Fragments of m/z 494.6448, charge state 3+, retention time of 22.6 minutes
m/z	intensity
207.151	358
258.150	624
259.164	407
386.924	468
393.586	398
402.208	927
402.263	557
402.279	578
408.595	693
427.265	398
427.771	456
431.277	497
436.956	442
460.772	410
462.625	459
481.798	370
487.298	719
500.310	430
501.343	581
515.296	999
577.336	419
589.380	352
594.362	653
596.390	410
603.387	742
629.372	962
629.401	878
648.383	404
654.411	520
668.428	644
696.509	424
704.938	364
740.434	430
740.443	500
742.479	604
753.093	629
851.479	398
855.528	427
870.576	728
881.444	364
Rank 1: GSTRIPKIQKLLQ [99%]
Modified residues: none; Backbone bonds with an ion: 7 of 12; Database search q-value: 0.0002; Order taken from the database: G1-R4, K10-L12
Peak annotations:
* 515.296 = b5
* 402.208 = b4
* 629.401 = y5
* 870.576 = y7
* 487.298 = a5
* 668.428 = b12++
* 258.150 = b5++
* 742.479 = y6
* 501.343 = y4
* 740.443 = b7
* 427.265 = b8++

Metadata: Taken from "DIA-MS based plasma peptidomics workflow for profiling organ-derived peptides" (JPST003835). Sample origin: Mus musculus. Sample conditions: material: liver; extract: endogenous peptide extract. Protease digestion: not performed. The instrument was timsTOF HT.